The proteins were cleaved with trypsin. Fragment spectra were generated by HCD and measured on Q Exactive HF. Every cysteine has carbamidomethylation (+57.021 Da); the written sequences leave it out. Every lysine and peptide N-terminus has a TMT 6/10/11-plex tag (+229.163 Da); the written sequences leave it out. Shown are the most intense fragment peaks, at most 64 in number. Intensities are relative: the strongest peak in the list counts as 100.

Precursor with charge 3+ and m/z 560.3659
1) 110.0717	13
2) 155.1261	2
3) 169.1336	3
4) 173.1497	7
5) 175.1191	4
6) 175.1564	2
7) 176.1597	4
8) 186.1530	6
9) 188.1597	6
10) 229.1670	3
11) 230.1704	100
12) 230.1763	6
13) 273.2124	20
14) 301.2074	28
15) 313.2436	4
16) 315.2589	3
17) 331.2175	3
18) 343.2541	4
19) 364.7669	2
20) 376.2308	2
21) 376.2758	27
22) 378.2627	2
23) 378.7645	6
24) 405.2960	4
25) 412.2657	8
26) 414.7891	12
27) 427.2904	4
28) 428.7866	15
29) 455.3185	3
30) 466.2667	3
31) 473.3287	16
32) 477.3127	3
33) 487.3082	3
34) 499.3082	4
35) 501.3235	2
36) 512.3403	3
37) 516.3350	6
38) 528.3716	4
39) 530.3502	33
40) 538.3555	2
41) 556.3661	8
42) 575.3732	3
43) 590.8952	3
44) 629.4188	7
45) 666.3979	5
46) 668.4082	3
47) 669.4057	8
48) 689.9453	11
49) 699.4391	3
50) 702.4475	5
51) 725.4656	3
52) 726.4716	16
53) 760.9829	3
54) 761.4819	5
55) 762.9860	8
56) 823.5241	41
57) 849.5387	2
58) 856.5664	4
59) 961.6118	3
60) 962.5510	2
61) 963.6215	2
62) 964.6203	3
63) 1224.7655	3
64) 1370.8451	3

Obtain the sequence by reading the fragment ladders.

The precursor at m/z 560.3659, charge 3+, has a neutral mass of 1678.076 Da.

y-ion ladder, read starting at the C-terminus, from H2O plus a proton (19.018):
y1 376.2758: +357.2580 = K(+229.16)
y2 473.3287: +97.0529 = P
y3 530.3502: +57.0215 = G
y4 629.4188: +99.0686 = V
y5 726.4716: +97.0528 = P
y6 823.5241: +97.0525 = P
The last y ion falls 855.56 short of MH+, which corresponds to a gap that this step does not resolve

b series read N-terminus first; origin at a proton (1.007):
b1 301.2074: +300.2001 = A with the terminal +229.16
b3 499.3082: +198.1008 = possibly P + T (order not shown)
b4 856.5664: +357.2582 = K(+229.16)

These steps get as far as A<198.1008>KPPVGPK, leaving the gaps open.

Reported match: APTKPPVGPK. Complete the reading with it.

- PT: calculated 198.100, observed 198.1008
The whole peptide comes to 1678.075 Da, against 1678.076 measured.

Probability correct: 99%
Peaks accounted for: 230.17 [cleaved tag]; 273.21 [a1]; 301.21 [b1]; 376.28 [y1]; 412.27 [y6 2+]; 428.79 [b4 2+]; 455.32 [y2-H2O]; 473.33 [y2]; 477.31 [b5 2+]; 499.31 [b3]; 512.34 [y3-H2O]; 530.35 [y3]; 538.36 [internal-PTK-H2O]; 556.37 [internal-PTK]; 575.37 [b7 2+]; 590.90 [y7 2+]; 629.42 [y4]; 689.95 [y9 2+]; 726.47 [y5]; 823.52 [y6]; 849.54 [internal-PTKPPV]; 856.57 [b4]